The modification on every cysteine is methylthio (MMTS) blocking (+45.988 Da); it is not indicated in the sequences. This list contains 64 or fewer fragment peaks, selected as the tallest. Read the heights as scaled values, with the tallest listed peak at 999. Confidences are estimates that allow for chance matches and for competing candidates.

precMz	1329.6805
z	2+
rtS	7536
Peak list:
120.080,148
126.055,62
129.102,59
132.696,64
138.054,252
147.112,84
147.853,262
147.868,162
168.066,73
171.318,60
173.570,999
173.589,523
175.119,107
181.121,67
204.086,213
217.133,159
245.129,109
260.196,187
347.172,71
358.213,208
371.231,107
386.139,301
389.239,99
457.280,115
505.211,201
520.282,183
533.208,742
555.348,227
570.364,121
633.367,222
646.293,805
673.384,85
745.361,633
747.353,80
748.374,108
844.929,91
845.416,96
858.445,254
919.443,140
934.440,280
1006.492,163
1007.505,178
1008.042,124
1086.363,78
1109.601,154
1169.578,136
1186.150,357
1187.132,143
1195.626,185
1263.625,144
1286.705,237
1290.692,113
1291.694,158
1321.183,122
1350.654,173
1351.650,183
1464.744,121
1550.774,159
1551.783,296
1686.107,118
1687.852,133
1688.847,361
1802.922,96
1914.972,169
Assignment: (+42.01)-MDPFLVLLHSLSGSLSGNDLMELK, probability 0.99
PTMs: acetylation on the N-terminus; Molecular formula: C118H192N28O37S2; Monoisotopic mass: 2657.3445 Da; Precursor mass error: +0.7 ppm; Intensity explained: 52%; Bonds covered: 16 of 23; Organism: Mus musculus; Observed mass: 2657.346 Da
Labelled peaks:
646.293 → b5
533.208 → b4
745.361 → b6
386.139 → b3
1551.783 → y15 M+1
858.445 → b7
633.367 → y5
358.213 → int(PFL)
505.211 → a4
260.196 → y2
1195.626 → b10
520.282 → y4
1351.650 → y13 M+1
1350.654 → y13
1006.492 → y9
1550.774 → y15
217.133 → int(PF-CO)
1291.694 → b11-H2O M+1
120.080 → immonium F
1263.625 → y12
1687.852 → y16
1321.183 → precursor-NH3^2
570.364 → int(PFLVL)
457.280 → int(PFLV)
1290.692 → b11-H2O
245.129 → int(PF)
371.231 → y3-H2O
389.239 → y3
845.416 → y7-NH3
147.112 → y1
129.102 → y1-H2O

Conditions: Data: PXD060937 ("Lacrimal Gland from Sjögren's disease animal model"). Sample from Mus musculus. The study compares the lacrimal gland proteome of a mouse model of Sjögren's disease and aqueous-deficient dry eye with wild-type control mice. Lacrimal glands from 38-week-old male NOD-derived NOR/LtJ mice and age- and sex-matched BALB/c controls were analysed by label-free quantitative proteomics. Sample conditions: material: lacrimal gland; strain: NOR/LtJ (NOD-derived); health: Sjögren's disease model (dry eye); time: 38 weeks of age; extract: urea lysate, S-Trap tryptic digest. Protease for the digest: trypsin. Tandem mass spectra were obtained on Orbitrap Fusion ETD by means of HCD fragmentation.